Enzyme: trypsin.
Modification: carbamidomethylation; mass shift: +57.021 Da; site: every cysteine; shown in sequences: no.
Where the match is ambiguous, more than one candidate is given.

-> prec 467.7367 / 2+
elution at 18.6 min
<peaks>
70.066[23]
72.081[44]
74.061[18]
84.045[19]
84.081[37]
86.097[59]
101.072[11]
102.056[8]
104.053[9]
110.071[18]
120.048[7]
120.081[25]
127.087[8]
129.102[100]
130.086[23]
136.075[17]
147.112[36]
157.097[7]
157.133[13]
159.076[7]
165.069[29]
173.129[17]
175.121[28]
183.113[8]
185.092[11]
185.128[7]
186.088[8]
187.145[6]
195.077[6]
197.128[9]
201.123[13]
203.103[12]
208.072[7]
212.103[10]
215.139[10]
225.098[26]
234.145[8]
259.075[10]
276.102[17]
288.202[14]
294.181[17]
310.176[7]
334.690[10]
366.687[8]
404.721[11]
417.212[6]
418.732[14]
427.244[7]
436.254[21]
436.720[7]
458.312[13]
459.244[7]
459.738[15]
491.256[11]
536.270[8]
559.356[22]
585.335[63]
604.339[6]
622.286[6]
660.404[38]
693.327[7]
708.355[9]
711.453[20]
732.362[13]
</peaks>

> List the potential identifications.
1. TTM(ox)PEALR: 99%

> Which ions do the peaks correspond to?
585.34 = y5, 86.10 = L/I immonium, 175.12 = y1, 70.07 = P immonium, 84.05 = E-H2O immonium, 74.06 = a1, 288.20 = y2, 732.36 = y6, 203.10 = b2, 185.09 = b2-H2O, 334.69 = y6-CH4SO++, 104.05 = M immonium, 366.69 = y6++, 102.06 = E immonium, 417.21 = y7++

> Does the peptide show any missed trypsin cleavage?
None.